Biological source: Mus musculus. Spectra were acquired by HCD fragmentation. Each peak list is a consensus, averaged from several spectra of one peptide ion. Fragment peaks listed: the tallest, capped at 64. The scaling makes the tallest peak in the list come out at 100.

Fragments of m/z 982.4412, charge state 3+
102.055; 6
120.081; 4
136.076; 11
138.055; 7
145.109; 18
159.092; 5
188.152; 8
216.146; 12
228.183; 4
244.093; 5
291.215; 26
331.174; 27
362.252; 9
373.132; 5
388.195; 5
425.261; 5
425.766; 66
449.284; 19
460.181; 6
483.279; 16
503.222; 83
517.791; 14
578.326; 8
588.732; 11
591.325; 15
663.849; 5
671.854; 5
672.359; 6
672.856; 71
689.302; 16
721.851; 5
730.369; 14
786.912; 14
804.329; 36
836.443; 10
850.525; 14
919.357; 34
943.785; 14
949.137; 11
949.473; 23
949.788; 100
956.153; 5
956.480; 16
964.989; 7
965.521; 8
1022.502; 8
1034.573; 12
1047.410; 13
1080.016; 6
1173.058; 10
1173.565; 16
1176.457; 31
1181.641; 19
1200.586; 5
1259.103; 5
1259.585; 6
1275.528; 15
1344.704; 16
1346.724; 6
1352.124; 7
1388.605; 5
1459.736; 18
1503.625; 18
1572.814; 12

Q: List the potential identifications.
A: [iTRAQ4plex]-ADGDWDDQEVLDYFS[Phospho]DK[iTRAQ4plex]ESAK[iTRAQ4plex]
Assignment confidence: confident

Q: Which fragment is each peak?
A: Imm-E at 102.055 | Imm-F at 120.081 | Imm-Y at 136.076 | whole tag at 145.109 | Imm-W at 159.092 | a1 at 188.152 | b1 at 216.146 | DQ internal at 244.093 | y1 at 291.215 | b2 at 331.174 | y2 at 362.252 | DQE internal at 373.132 | b3 at 388.195 | y5 2+ at 425.766 | y3 at 449.284 | y6 2+ at 483.279 | b4 at 503.222 | y7-H3PO4 2+ at 517.791 | y4 at 578.326 | y8-H3PO4 2+ at 591.325 | y9-H3PO4 2+ at 672.856 | b5 at 689.302 | y9 2+ at 721.851 | y10-H3PO4 2+ at 730.369 | y11-H3PO4 2+ at 786.912 | b6 at 804.329 | y12-H3PO4 2+ at 836.443 | y5 at 850.525 | b7 at 919.357 | precursor-H3PO4 3+ at 949.788 | y14-H3PO4 2+ at 964.989 | y15-H3PO4 2+ at 1022.502 | y7-H3PO4 at 1034.573 | b8 at 1047.410 | y16-H3PO4 2+ at 1080.016 | y17-H3PO4 2+ at 1173.058 | y17-H3PO4 2+ 13C at 1173.565 | b9 at 1176.457 | y8-H3PO4 at 1181.641 | b10 at 1275.528 | y9-H3PO4 at 1344.704 | b11 at 1388.605 | y10-H3PO4 at 1459.736 | b12 at 1503.625 | y11-H3PO4 at 1572.814

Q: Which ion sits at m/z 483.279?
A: m/z 483.279 is identified as y6 2+, representing the last 6 residues (DKESAK), charge 2+.

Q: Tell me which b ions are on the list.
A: b1, b2, b3, b4, b5, b6, b7, b8, b9, b10, b11 and b12.